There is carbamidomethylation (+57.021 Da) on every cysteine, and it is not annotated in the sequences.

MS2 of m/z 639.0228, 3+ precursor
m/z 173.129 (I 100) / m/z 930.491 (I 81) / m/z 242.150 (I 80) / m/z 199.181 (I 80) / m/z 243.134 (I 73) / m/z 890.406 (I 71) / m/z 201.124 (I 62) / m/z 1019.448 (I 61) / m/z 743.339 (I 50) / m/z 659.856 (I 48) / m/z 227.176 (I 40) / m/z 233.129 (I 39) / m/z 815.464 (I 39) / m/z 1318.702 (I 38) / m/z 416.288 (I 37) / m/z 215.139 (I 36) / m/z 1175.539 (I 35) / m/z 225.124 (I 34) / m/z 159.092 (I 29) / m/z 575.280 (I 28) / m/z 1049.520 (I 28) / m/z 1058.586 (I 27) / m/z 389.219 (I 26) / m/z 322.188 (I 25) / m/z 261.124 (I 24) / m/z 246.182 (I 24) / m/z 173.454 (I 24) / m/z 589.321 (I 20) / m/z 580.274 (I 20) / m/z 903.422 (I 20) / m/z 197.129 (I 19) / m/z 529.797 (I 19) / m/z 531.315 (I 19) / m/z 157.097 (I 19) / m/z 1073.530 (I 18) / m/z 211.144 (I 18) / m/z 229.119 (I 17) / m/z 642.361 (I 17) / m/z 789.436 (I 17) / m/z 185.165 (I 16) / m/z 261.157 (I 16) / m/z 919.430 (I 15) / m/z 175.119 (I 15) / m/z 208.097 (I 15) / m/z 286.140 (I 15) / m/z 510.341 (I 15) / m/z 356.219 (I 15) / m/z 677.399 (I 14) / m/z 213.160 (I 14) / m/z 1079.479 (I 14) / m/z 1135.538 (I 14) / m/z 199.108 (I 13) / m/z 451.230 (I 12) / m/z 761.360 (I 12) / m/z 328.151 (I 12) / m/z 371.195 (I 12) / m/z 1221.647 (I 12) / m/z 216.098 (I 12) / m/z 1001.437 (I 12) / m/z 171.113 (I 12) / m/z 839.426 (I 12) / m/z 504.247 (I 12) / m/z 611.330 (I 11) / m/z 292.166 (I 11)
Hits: {"LQLEIPYKN[Deamidated]GQVDGLVK": "99%"}
Mods: deamidation on N9
Chemical formula: C87H143N21O27
Theoretical neutral mass: 1914.0462 Da
Precursor error: +0.2 ppm
Explained intensity: 31%
Species: Fusobacterium nucleatum
Residues the ladder does not order: L1-Q2, L3-I5, G10-V12, G14-L15, V16-K17
Peaks accounted for:
m/z 173.129 (I 100) (?) / m/z 930.491 (I 81) (y9) / m/z 242.150 (I 80) (b2) / m/z 199.181 (I 80) (?) / m/z 243.134 (I 73) (?) / m/z 890.406 (I 71) (?) / m/z 201.124 (I 62) (?) / m/z 1019.448 (I 61) (?) / m/z 743.339 (I 50) (?) / m/z 659.856 (I 48) (y12++) / m/z 227.176 (I 40) (?) / m/z 233.129 (I 39) (?) / m/z 815.464 (I 39) (y8) / m/z 1318.702 (I 38) (y12) / m/z 416.288 (I 37) (y4) / m/z 215.139 (I 36) (?) / m/z 1175.539 (I 35) (?) / m/z 225.124 (I 34) (b2-NH3) / m/z 159.092 (I 29) (?) / m/z 575.280 (I 28) (?) / m/z 1049.520 (I 28) (?) / m/z 1058.586 (I 27) (y10) / m/z 389.219 (I 26) (int PYK) / m/z 322.188 (I 25) (?) / m/z 261.124 (I 24) (?) / m/z 246.182 (I 24) (y2) / m/z 173.454 (I 24) (?) / m/z 589.321 (I 20) (?) / m/z 580.274 (I 20) (?) / m/z 903.422 (I 20) (?) / m/z 197.129 (I 19) (?) / m/z 529.797 (I 19) (y10++) / m/z 531.315 (I 19) (y5) / m/z 157.097 (I 19) (?) / m/z 1073.530 (I 18) (?) / m/z 211.144 (I 18) (?) / m/z 229.119 (I 17) (?) / m/z 642.361 (I 17) (?) / m/z 789.436 (I 17) (?) / m/z 185.165 (I 16) (?) / m/z 261.157 (I 16) (?) / m/z 919.430 (I 15) (?) / m/z 175.119 (I 15) (?) / m/z 208.097 (I 15) (?) / m/z 286.140 (I 15) (int DGL) / m/z 510.341 (I 15) (?) / m/z 356.219 (I 15) (int LEI) / m/z 677.399 (I 14) (?) / m/z 213.160 (I 14) (?) / m/z 1079.479 (I 14) (?) / m/z 1135.538 (I 14) (?) / m/z 199.108 (I 13) (?) / m/z 451.230 (I 12) (?) / m/z 761.360 (I 12) (?) / m/z 328.151 (I 12) (?) / m/z 371.195 (I 12) (int QLE) / m/z 1221.647 (I 12) (y11) / m/z 216.098 (I 12) (?) / m/z 1001.437 (I 12) (?) / m/z 171.113 (I 12) (?) / m/z 839.426 (I 12) (?) / m/z 504.247 (I 12) (int PYKN[Deamidated]) / m/z 611.330 (I 11) (y11++) / m/z 292.166 (I 11) (?)

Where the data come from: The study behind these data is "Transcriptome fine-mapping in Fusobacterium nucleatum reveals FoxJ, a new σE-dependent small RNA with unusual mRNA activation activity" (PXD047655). Sample: Fusobacterium nucleatum subsp. nucleatum ATCC 23726. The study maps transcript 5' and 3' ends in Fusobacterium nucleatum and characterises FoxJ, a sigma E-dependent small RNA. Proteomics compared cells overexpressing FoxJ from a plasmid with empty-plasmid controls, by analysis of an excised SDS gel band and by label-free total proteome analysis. Conditions of this sample: strain: ATCC 23726; material: cells; genome: NZ_CP028109.1. Proteins were digested with trypsin. Instrument = Orbitrap Fusion; fragmentation = HCD.